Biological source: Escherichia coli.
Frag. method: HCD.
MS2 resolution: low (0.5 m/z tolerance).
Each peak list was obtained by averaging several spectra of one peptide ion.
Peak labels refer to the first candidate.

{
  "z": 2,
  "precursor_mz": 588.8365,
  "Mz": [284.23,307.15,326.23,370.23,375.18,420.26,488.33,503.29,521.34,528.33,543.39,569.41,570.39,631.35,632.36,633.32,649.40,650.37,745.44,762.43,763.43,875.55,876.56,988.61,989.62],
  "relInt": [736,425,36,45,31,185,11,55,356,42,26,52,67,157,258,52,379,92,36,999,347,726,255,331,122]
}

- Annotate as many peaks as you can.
  307.15 y2, 420.26 y3, 521.34 y4, 649.40 y5, 762.43 y6, 875.55 y7, 988.61 y8, 528.33 b5, 503.29 y4-H2O, 631.35 y5-H2O, 632.36 y5-NH3, 745.44 y6-NH3, 284.23 b3-H2O, 633.32 y5-NH3 isotope, 650.37 y5 isotope, 763.43 y6 isotope, 876.56 y7 isotope, 989.62 y8 isotope

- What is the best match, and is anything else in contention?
  STLLLQTLC[Carbamidomethyl]K
Probability: 0.99